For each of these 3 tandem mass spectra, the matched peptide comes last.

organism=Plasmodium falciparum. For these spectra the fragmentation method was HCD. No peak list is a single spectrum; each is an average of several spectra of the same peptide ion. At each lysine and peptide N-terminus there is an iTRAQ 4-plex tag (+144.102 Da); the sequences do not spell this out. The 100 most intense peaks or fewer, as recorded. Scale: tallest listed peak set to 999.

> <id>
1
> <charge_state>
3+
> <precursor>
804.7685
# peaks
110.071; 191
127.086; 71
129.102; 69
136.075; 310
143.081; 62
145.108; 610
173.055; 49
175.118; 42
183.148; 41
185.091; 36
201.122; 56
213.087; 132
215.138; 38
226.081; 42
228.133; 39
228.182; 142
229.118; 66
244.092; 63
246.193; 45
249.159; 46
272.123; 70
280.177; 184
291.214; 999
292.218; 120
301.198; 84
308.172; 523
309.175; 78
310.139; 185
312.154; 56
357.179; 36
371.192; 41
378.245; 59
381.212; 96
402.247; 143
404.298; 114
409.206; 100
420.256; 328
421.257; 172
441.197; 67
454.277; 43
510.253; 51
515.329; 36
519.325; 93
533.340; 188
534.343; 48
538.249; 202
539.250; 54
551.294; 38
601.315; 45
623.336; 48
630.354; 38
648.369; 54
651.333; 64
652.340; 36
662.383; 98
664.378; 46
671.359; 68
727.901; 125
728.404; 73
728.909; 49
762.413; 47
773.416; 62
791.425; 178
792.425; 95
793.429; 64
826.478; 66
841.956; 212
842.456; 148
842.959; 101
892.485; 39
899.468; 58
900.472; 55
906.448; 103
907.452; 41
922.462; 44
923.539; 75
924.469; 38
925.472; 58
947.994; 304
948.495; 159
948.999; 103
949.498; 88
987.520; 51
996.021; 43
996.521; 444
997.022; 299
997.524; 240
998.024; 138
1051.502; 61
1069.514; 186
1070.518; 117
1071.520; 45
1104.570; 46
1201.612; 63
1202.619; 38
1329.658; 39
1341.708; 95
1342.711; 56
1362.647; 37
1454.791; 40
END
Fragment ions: 291.21: y1 +K; 420.26: y2 +E; 533.34: y3 +L; 662.38: y4 +E; 791.43: y5 +E; 906.45: y6 +D; 1069.51: y7 +Y; 1341.71: y8 +K; 671.36: y8²⁺; 1454.79: y9 +I; 727.90: y9²⁺; 841.96: y11²⁺ +VE; 899.47: y12²⁺ +D; 947.99: y13²⁺ +P; 996.52: y14²⁺ +P; 308.17: b1 +Y; 402.25: y2-H2O; 515.33: y3-H2O; 773.42: y5-H2O; 1051.50: y7-H2O; 987.52: y14-H2O²⁺; 280.18: a1; 185.09: int PD-CO; 201.12: int VE-CO; 213.09: int PD; 229.12: int VE; 310.14: int PPD; 312.15: int PDV; 409.21: int PPDV; 441.20: int PDVE; 538.25: int PPDVE; 551.29: int KYD; 651.33: int PPDVEI; 664.38: int IKYD; 826.48: int PDVEIK; 136.08: immonium Y; 145.11: cleaved tag; 292.22: y1 iso1; 309.18: b1 iso1; 421.26: y2 iso1; 534.34: y3 iso1; 539.25: int PPDVE iso1; 652.34: int PPDVEI iso1; 728.40: y9²⁺ iso1; 728.91: y9²⁺ iso2; 792.43: y5 iso1; 793.43: y5 iso2; 842.46: y11²⁺ iso1; 842.96: y11²⁺ iso2; 907.45: y6 iso1; 948.50: y13²⁺ iso1; 949.00: y13²⁺ iso2; 949.50: y13²⁺ iso3; 997.02: y14²⁺ iso1; 997.52: y14²⁺ iso2; 998.02: y14²⁺ iso3; 1070.52: y7 iso1; 1071.52: y7 iso2; 1342.71: y8 iso1
Proposed sequence: YLPPDVEIKYDEELEK
Estimated confidence: 0.99
Mods: only the fixed ones; Intensity explained: 78%

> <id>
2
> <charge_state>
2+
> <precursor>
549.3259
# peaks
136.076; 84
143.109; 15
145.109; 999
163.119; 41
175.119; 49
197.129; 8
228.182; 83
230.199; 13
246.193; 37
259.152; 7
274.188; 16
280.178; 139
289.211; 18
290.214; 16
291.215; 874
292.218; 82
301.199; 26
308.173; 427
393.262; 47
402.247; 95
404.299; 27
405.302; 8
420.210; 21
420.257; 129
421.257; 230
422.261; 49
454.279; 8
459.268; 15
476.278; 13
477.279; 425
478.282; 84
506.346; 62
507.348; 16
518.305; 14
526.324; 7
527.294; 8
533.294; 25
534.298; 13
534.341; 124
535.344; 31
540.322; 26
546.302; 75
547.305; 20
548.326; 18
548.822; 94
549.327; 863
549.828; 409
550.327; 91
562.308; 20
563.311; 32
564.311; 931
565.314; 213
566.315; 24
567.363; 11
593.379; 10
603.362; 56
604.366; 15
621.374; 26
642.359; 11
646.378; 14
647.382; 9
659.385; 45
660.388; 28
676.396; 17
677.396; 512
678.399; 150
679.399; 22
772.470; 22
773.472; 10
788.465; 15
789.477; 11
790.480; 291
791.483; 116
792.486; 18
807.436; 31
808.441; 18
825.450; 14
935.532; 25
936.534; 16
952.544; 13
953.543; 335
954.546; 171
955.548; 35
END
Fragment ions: 291.22: y1 +K; 420.26: y2 +E; 477.28: y3 +G; 564.31: y4 +S; 677.40: y5 +L; 790.48: y6 +L; 308.17: b1 +Y; 421.26: b2 +L; 534.34: b3 +L; 621.37: b4 +S; 807.44: b6 +GE; 274.19: y1-NH3; 402.25: y2-H2O; 459.27: y3-H2O; 546.30: y4-H2O; 659.39: y5-H2O; 772.47: y6-H2O; 603.36: b4-H2O; 280.18: a1; 393.26: a2; 506.35: a3; 593.38: a4; 540.32: parent-H2O²⁺; 549.33: parent²⁺; 136.08: immonium Y; 145.11: cleaved tag; 292.22: y1 iso1; 422.26: b2 iso1; 478.28: y3 iso1; 507.35: a3 iso1; 535.34: b3 iso1; 547.31: y4-H2O iso1; 549.83: parent²⁺ iso1; 550.33: parent²⁺ iso2; 565.31: y4 iso1; 566.32: y4 iso2; 604.37: b4-H2O iso1; 660.39: y5-H2O iso1; 678.40: y5 iso1; 679.40: y5 iso2; 773.47: y6-H2O iso1; 791.48: y6 iso1; 792.49: y6 iso2; 808.44: b6 iso1
Proposed sequence: YLLSGEK
Estimated confidence: 0.99
Mods: only the fixed ones; Intensity explained: 86%; Protein: Merozoite surface protein P41 (PF41, Q8I1Y0); Protein's organism: Plasmodium falciparum

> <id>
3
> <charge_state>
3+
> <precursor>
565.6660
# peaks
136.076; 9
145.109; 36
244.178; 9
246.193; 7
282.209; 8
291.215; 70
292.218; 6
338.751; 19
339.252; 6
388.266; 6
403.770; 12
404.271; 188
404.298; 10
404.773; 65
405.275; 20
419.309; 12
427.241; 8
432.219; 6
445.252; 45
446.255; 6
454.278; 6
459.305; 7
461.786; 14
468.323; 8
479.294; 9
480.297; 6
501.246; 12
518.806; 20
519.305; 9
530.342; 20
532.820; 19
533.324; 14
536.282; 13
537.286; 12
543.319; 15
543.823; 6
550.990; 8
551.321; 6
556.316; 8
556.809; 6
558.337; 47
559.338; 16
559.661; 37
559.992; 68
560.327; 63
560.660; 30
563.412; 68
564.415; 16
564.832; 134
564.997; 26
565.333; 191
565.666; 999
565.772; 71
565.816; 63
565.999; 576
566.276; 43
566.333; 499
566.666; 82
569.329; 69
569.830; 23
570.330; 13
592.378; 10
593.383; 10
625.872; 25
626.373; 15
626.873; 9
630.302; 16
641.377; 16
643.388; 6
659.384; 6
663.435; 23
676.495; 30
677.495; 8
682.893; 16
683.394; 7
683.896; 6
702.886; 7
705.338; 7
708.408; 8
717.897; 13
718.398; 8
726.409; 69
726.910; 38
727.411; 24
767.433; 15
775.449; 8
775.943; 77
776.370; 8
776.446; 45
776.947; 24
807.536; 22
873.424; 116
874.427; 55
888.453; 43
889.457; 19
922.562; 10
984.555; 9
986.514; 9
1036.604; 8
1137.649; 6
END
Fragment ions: 291.22: y1 +K; 563.41: y2 +K; 282.21: y2²⁺; 676.50: y3 +I; 338.75: y3²⁺; 807.54: y4 +M; 404.27: y4²⁺; 922.56: y5 +D; 461.79: y5²⁺; 1036.60: y6 +N; 518.81: y6²⁺; 1137.65: y7 +T; 569.33: y7²⁺; 625.87: y8²⁺ +I; 682.89: y9²⁺ +N; 726.41: y10²⁺ +S; 244.18: b1 +V; 445.25: b3 +SN; 558.34: b4 +I; 659.38: b5 +T; 888.45: b7 +ND; 702.89: b10²⁺ +MIK; 717.90: y10-NH3²⁺; 427.24: b3-H2O; 641.38: b5-H2O; 530.34: a4; 559.66: parent-H2O³⁺; 559.99: parent-NH3³⁺; 565.67: parent³⁺; 145.11: cleaved tag; 292.22: y1 iso1; 339.25: y3²⁺ iso1; 404.77: y4²⁺ iso1; 405.28: y4²⁺ iso2; 446.26: b3 iso1; 519.31: y6²⁺ iso1; 559.34: b4 iso1; 560.33: parent-NH3³⁺ iso1; 560.66: parent-NH3³⁺ iso2; 564.42: y2 iso1; 566.00: parent³⁺ iso1; 566.33: parent³⁺ iso2; 566.67: parent³⁺ iso3; 569.83: y7²⁺ iso1; 570.33: y7²⁺ iso2; 626.37: y8²⁺ iso1; 626.87: y8²⁺ iso2; 677.50: y3 iso1; 683.39: y9²⁺ iso1; 683.90: y9²⁺ iso2; 718.40: y10-NH3²⁺ iso1; 726.91: y10²⁺ iso1; 727.41: y10²⁺ iso2; 889.46: b7 iso1
Proposed sequence: VSNITNDMIKK
Estimated confidence: 0.99
Mods: only the fixed ones; Intensity explained: 75%; Protein: High molecular weight rhoptry protein 2 (RhopH2, C0H571); Protein's organism: Plasmodium falciparum